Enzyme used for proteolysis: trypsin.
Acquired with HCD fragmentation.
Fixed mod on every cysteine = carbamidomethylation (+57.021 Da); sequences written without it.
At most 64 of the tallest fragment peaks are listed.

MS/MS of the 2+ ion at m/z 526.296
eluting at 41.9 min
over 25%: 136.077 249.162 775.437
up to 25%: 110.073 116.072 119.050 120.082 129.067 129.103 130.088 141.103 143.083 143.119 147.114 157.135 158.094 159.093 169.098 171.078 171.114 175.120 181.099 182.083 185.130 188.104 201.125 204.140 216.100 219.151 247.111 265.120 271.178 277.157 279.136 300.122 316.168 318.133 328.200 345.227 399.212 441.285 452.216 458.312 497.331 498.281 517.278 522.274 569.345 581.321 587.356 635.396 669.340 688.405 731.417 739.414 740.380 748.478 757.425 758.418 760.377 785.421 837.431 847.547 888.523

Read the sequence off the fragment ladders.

Precursor m/z 526.296, charge 2+, neutral mass 1050.577 Da.

y series, read from the C-terminus, beginning at water plus a proton (19.018):
y1 175.120: +156.102 = R
y3 345.227: +170.107 = a gap (could be A + V, or G + L/I, in either order)
y4 458.312: +113.085 = L/I
y5 587.356: +129.044 = E
y6 688.405: +101.049 = T
y7 775.437: +87.032 = S
y8 888.523: +113.086 = L/I
Interval from the last y ion to the full peptide (MH+): 163.06 = Y

Partial sequence: YLSTEL[170.107 Da]R. L is written for L/I.

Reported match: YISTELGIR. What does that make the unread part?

GI accounts for the 170.107 gap (calc. 170.106).
Peptide mass: 1050.571 Da (calculated).

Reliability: secure
Ions assigned:
imm Y 136.077
int(LG-CO) 143.119
y1-NH3 158.094
int(LG) 171.114
y1 175.120
int(IS) 201.125
a2 249.162
y2-NH3 271.178
b2 277.157
int(STE-H2O) 300.122
int(STE) 318.133
y3-NH3 328.200
y3 345.227
y4-NH3 441.285
y4 458.312
y5-H2O 569.345
y5 587.356
y6 688.405
y7-H2O 757.425
y7 775.437
y8 888.523